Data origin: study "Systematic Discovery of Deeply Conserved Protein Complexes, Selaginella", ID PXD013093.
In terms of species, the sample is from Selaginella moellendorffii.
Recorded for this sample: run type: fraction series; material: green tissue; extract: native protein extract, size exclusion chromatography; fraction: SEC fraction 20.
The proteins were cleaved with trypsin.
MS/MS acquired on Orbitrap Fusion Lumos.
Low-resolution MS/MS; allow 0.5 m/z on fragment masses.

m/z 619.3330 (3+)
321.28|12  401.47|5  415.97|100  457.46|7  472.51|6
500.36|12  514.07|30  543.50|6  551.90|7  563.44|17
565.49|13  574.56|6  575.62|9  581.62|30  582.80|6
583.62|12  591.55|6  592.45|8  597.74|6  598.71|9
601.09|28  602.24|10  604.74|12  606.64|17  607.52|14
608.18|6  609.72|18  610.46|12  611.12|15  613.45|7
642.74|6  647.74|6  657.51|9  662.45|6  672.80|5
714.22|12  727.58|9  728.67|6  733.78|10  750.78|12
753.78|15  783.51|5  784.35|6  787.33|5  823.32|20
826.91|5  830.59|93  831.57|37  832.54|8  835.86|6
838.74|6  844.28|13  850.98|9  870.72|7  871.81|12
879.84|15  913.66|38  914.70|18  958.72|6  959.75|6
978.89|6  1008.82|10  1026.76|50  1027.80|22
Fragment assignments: y8++ (415.97) | y8 (830.59) | b10 (1026.76) | b9 (913.66) | y8 isotope (831.57) | b10++ (514.07) | y12++ (601.09) | b10 isotope (1027.80) | b9 isotope (914.70) | y5 (563.44) | y11++ (565.49) | y14++ (714.22) | b7 (727.58) | y13++ (657.51) | b9++ (457.46) | y6 (662.45) | y9++ (472.51) | b13++ (647.74) | b5 (543.50)
Assignment: GVSWILADAIPAVAEDTK, firm, 99%
Calculated mass: 1854.9727 Da; Mass error: +2.4 ppm; Measured neutral mass: 1854.977 Da